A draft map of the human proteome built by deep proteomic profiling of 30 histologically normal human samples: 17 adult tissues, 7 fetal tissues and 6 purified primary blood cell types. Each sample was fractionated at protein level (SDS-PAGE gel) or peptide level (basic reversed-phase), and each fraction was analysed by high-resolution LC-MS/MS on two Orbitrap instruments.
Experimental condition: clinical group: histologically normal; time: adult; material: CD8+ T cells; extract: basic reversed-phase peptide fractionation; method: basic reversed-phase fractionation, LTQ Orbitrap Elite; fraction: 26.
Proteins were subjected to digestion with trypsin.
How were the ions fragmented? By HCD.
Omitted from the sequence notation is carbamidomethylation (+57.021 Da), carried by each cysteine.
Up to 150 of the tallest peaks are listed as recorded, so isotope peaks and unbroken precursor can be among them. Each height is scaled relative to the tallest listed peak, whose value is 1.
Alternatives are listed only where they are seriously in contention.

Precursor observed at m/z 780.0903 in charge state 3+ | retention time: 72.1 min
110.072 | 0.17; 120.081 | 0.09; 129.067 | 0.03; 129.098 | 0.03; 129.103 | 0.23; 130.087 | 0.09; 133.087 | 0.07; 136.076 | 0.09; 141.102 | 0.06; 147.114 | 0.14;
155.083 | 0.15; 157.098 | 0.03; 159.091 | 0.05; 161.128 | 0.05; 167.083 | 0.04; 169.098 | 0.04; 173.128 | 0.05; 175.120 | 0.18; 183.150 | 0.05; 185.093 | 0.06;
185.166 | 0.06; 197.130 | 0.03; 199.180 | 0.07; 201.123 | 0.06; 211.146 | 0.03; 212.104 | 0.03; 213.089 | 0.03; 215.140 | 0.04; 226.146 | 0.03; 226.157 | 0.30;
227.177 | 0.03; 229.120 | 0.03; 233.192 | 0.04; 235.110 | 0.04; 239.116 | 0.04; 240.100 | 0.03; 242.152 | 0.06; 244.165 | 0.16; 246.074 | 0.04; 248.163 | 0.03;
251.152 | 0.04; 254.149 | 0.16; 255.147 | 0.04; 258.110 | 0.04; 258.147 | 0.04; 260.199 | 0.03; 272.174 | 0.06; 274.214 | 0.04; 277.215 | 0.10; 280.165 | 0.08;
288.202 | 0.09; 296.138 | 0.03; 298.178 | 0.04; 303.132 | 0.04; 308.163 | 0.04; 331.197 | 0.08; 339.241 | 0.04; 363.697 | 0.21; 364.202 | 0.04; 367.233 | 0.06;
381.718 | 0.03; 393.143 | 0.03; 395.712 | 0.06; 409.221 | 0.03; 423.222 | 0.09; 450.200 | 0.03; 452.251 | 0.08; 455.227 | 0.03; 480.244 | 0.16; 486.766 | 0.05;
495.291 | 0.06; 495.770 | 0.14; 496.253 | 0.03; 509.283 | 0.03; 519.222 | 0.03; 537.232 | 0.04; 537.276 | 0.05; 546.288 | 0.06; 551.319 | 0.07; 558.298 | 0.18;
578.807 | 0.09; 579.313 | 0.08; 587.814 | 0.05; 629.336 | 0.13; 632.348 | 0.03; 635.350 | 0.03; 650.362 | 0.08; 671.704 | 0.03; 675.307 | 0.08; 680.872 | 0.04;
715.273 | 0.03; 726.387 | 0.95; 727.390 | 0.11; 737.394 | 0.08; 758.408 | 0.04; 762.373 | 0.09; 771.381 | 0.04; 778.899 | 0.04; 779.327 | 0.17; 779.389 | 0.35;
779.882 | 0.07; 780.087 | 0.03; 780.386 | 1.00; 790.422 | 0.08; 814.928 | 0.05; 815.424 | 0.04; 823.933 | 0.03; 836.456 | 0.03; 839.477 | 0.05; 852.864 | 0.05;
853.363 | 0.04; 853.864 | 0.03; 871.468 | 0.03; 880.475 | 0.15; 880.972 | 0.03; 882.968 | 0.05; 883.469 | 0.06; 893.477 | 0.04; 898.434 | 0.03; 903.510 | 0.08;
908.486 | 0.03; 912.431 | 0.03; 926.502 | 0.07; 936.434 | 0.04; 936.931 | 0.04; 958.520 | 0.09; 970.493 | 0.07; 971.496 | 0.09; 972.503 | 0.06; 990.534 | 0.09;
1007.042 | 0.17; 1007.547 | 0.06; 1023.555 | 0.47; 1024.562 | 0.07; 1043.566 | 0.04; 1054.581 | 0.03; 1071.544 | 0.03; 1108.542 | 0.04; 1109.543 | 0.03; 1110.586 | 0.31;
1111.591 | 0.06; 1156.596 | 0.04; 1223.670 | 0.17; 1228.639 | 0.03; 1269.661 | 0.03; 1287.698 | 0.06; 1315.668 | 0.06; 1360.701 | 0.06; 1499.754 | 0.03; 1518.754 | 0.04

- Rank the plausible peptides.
  (-17.03)-QTLPGVLQGTHLSPSLPASAQPR
Chance of being right: 99%

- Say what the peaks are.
  110.07: H immonium | 129.10: internal GV-CO | 141.10: internal PA-CO | 155.08: internal PG | 157.10: internal GV | 169.10: internal PA | 173.13: internal LS-CO | 175.12: y1 | 183.15: internal LP-CO | 185.09: a2 | 197.13: internal TL-H2O | 201.12: internal LS | 211.15: internal LP | 213.09: b2 | 215.14: internal TL | 239.12: internal TH | 251.15: internal HL | 254.15: internal PGV | 255.15: y2-NH3 | 272.17: y2 | 298.18: a3 | 308.16: b3-H2O | 363.70: y7^2+ | 364.20: y7^2+ isotope | 367.23: internal LPGV | 409.22: internal GTHL | 423.22: b4 | 452.25: a5 | 455.23: internal PASAQ | 480.24: b5 | 495.29: internal PGVLQ | 558.30: y5 | 629.34: y6 | 680.87: y13^2+ | 726.39: y7 | 727.39: y7 isotope | 780.09: precursor^3+ | 814.93: y16-H2O^2+ | 815.42: y16-H2O^2+ isotope | 823.93: y16^2+ | 839.48: y8 | 871.47: y17-H2O^2+ | 880.48: y17^2+ | 880.97: y17^2+ isotope | 908.49: y9-H2O | 926.50: y9 | 958.52: y19^2+ | 1007.04: y20^2+ | 1007.55: y20^2+ isotope | 1023.56: y10 | 1024.56: y10 isotope | 1054.58: y21-H2O^2+ | 1110.59: y11 | 1111.59: y11 isotope | 1223.67: y12

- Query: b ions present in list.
  b2, b4 and b5.

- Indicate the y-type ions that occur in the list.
  y1, y2, y5, y6, y7, y8, y9, y10, y11, y12, y13, y16, y17, y19 and y20.

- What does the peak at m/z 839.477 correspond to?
  The m/z 839.477 peak is y8, meaning the last 8 residues (LPASAQPR), charge 1+.